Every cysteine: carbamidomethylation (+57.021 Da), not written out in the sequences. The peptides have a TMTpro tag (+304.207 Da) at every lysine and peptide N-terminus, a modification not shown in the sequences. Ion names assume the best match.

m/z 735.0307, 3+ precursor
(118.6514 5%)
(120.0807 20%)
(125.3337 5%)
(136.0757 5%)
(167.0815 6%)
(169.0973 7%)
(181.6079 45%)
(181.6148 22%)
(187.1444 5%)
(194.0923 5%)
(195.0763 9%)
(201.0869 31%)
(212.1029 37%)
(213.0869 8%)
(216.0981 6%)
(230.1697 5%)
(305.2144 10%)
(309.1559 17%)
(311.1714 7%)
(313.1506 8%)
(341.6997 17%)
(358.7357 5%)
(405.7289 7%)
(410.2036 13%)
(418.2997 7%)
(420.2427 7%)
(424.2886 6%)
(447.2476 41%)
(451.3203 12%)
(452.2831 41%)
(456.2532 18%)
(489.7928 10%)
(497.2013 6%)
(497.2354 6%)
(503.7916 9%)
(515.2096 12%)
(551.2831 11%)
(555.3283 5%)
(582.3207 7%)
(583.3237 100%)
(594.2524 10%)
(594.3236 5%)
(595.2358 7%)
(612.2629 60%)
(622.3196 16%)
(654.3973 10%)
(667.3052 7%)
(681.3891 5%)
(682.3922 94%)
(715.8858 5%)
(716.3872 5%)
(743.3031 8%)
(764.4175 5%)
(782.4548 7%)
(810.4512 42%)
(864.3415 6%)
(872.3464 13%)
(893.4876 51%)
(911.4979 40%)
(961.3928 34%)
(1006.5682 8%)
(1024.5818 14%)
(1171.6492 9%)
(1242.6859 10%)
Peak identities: {"120.0807": "F immonium", "169.0973": "internal-AP", "201.0869": "y2-H2O", "212.1029": "internal-PN", "216.0981": "internal-NT", "305.2144": "cleaved tag", "309.1559": "internal-PPN", "313.1506": "internal-PNT", "410.2036": "internal-PPNT", "424.2886": "a1", "452.2831": "b1", "497.2354": "internal-PPNTS", "515.2096": "internal-PNTSD", "555.3283": "a2", "583.3237": "b2", "612.2629": "internal-PPNTSD", "654.3973": "a3", "682.3922": "b3", "782.4548": "a4", "810.4512": "b4", "864.3415": "y8", "893.4876": "b5-H2O", "911.4979": "b5", "961.3928": "y9", "1006.5682": "b6-H2O", "1024.5818": "b6", "1171.6492": "b7", "1242.6859": "b8"}
Sequence: FMVQTIFAPPNTSDMEA, very high
Mods: only the fixed ones
Formula: C92[13C]7H152N20[15N]2O30S2
Calculated mass: 2202.0662 Da
Share of listed intensity explained: 65%
Protein: Vesicle-associated membrane protein-associated protein A (VAPA, Q9P0L0)
Position in protein: 95-111
Taxon: Homo sapiens
Precursor neutral mass: 2202.070 Da
Peptide ends: one end was not made by the enzyme

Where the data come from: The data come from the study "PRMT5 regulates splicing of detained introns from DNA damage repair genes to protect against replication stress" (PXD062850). Sample species: Homo sapiens. The sample: material: Merkel cell carcinoma cells. Digested with trypsin. Instrument = Orbitrap Eclipse; fragmentation = HCD.